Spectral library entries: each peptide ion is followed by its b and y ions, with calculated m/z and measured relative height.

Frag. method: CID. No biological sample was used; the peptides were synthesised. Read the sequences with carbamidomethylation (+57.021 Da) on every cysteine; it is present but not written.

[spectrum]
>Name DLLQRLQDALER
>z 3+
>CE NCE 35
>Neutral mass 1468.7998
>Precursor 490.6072
        Mass    rel_int %   assignment
--------------------------------------
    175.1190          1.0           y1
    229.1183         24.5           b2
    304.1616          3.1           y2
    313.6847          3.1         b5++
    342.2024         10.2           b3
    366.1878          2.0         y6++
    370.2267          4.1         b6++
    417.2456          7.1           y3
    422.7298          2.0         y7++
    434.2560         13.3         b7++
    470.2609          4.1           b4
    500.7803         17.3         y8++
    527.2880          8.2         b9++
    564.8096         62.3         y9++
    583.8300          2.0        b10++
    603.3097         21.4           y5
    621.3517        100.0        y10++
    626.3621          4.1           b5
    731.3682          6.1           y6
    739.4461          2.0           b6
    844.4523          2.0           y7

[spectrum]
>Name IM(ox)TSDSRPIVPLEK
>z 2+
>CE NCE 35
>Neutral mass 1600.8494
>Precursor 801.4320
        Mass    rel_int %   assignment
--------------------------------------
    261.1267          1.0           b2
    276.1554          3.0           y2
    362.1744          2.0           b3
    389.2395          3.0           y3
    486.2922         76.0           y4
    519.8190          8.0         y9++
    558.7896          3.0        b10++
    564.2334          9.0           b5
    585.3607          8.0           y5
    607.3159          4.0        b11++
    620.8484          2.0        y11++
    651.2654          2.0           b6
    663.8579          3.0        b12++
    671.3723          8.0        y12++
    698.4447          1.0           y6
    728.3792         12.0        b13++
    744.8900         11.0        y13++
    795.4974          6.0           y7
    807.3665          3.0           b7
    951.5986          3.0           y8
   1017.5034          9.0           b9
   1038.6306         31.0           y9
   1116.5718        100.0          b10
   1153.6576          3.0          y10
   1213.6245          1.0          b11
   1240.6896          4.0          y11
   1326.7086         10.0          b12
   1341.7373         11.0          y12
   1455.7512         10.0          b13

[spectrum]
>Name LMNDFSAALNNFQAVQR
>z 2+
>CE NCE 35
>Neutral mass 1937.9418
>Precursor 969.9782
        Mass    rel_int %   assignment
--------------------------------------
    303.1775         19.0           y2
    359.1747          3.0           b3
    402.2459         22.0           y3
    473.2831         58.0           y4
    474.2017         19.0           b4
    601.3416         44.0           y5
    616.3307          1.0        y11++
    621.2701         12.0           b5
    708.3021          7.0           b6
    748.4100         41.0           y6
    779.3392         12.0           b7
    847.9159          5.0        y15++
    850.3763         27.0           b8
    862.4530         49.0           y7
    913.4362          3.0        y16++
    963.4604          2.0           b9
    976.4959         74.0           y8
   1077.5034         13.0          b10
   1089.5800        100.0           y9
   1160.6171         96.0          y10
   1191.5463         14.0          b11
   1231.6542         42.0          y11
   1318.6863         49.0          y12
   1338.6147         13.0          b12
   1465.7546         14.0          y13
   1466.6732         30.0          b13
   1537.7104         13.0          b14
   1580.7816          5.0          y14
   1636.7788         21.0          b15
   1694.8245          1.0          y15
   1764.8374         14.0          b16

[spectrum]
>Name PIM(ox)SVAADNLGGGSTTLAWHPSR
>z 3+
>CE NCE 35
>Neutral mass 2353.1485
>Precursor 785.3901
        Mass    rel_int %   assignment
--------------------------------------
    262.1510          1.0           y2
    341.6746          4.0         y5++
    358.1795         11.0           b3
    359.2037         18.0           y3
    377.1932          1.0         y6++
    445.2115          6.0           b4
    484.2591          4.0         y8++
    496.2627         18.0           y4
    534.7829          5.0         y9++
    544.2800         12.0           b5
    578.2989          4.0        y10++
    606.8096          9.0        y11++
    615.3171         11.0           b6
    635.3204          9.0        y12++
    663.8311         12.0        y13++
    682.3420         21.0           y5
    686.3542         14.0           b7
    720.3731         12.0        y14++
    753.3791         59.0           y6
    777.3946          4.0        y15++
    801.3811          7.0           b8
    834.9081         20.0        y16++
    866.4631         15.0           y7
    870.4266         31.0        y17++
    905.9452        100.0        y18++
    915.4241         10.0           b9
    955.4794         21.0        y19++
    967.5108         10.0           y8
    998.9954         34.0        y20++
   1028.5081         10.0          b10
   1047.0096          7.0        b21++
   1068.5585          8.0           y9
   1072.5131         43.0        y21++
   1085.5295          5.0          b11
   1090.5256          6.0        b22++
   1129.0552          5.0        y22++
   1142.5510          4.0          b12
   1155.5906          3.0          y10
   1199.5725          2.0          b13
   1212.6119          2.0          y11
   1269.6334          3.0          y12
   1286.6045          1.0          b14
   1326.6549          9.0          y13
   1672.8210          1.0          b18

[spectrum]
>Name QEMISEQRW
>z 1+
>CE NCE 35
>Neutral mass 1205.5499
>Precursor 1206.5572
        Mass    rel_int %   assignment
--------------------------------------
    361.1983          1.0           y2
    389.1489          2.0           b3
    489.2568         52.0           y3
    502.2330          2.0           b4
    589.2650          3.0           b5
    618.2994          4.0           y4
    705.3315          6.0           y5
    718.3076          3.0           b6
    818.4155          5.0           y6
    846.3662          6.0           b7
    949.4560        100.0           y7
   1002.4673         61.0           b8
   1078.4987          5.0           y8

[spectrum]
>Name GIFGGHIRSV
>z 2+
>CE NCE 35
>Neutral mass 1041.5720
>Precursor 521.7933
        Mass    rel_int %   assignment
--------------------------------------
    171.1128          3.0           b2
    205.1183          2.0           y2
    306.1848          3.0         y5++
    318.1812          3.0           b3
    334.6956          4.0         y6++
    361.2194         12.0           y3
    363.2063         13.0         y7++
    375.2027          2.0           b4
    419.7378         14.0         b8++
    432.2242          3.0           b5
    436.7405        100.0         y8++
    463.2538          9.0         b9++
    474.3035         11.0           y4
    493.2825          4.0         y9++
    569.2831          5.0           b6
    611.3624          6.0           y5
    668.3839          9.0           y6
    682.3671          8.0           b7
    725.4053         20.0           y7
    838.4683          2.0           b8
    872.4737         14.0           y8

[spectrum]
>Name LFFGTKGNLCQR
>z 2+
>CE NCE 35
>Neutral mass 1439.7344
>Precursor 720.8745
        Mass    rel_int %   assignment
--------------------------------------
    261.1598          6.0           b2
    303.1775          3.0           y2
    408.2282          3.0           b3
    438.2294          6.0         y7++
    463.2082         11.0           y3
    465.2496          2.0           b4
    488.7533          6.0         y8++
    489.7740          1.0         b9++
    517.2640         16.0         y9++
    566.2973          4.0           b5
    576.2922          9.0           y4
    590.7982        100.0        y10++
    633.8186          1.0        b11++
    664.3324         30.0        y11++
    690.3351         20.0           y5
    694.3923          6.0           b6
    747.3566         96.0           y6
    751.4138          4.0           b7
    865.4567          4.0           b8
    875.4516         27.0           y7
    976.4993         13.0           y8
    978.5407          5.0           b9
   1033.5208         27.0           y9
   1138.5714          2.0          b10
   1180.5891         15.0          y10
   1266.6300          3.0          b11

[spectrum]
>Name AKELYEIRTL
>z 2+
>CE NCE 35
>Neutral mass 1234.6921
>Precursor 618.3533
        Mass    rel_int %   assignment
--------------------------------------
    200.1394         15.0           b2
    233.1496          3.0           y2
    329.1819         19.0           b3
    389.2507         26.0           y3
    397.7240          1.0         y6++
    424.2316          5.0         b7++
    442.2660         25.0           b4
    454.2660          3.0         y7++
    502.3347         73.0           y4
    518.7873          5.0         y8++
    552.8060         31.0         b9++
    582.8348         29.0         y9++
    605.3293         14.0           b5
    631.3774         49.0           y5
    734.3719         18.0           b6
    794.4407        100.0           y6
    847.4560         17.0           b7
    907.5247         67.0           y7
   1003.5571          9.0           b8
   1036.5674        100.0           y8

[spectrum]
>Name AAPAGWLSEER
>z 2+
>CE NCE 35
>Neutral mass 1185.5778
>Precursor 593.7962
        Mass    rel_int %   assignment
--------------------------------------
    304.1616          1.0           y2
    368.1928          1.0           b5
    433.2041          2.0           y3
    520.2361          5.0           y4
    522.7591        100.0         y9++
    554.2722          3.0           b6
    633.3203          4.0           y5
    667.3562          4.0           b7
    754.3882          1.0           b8
    819.3995          3.0           y6
    876.4210          5.0           y7
   1044.5109          2.0           y9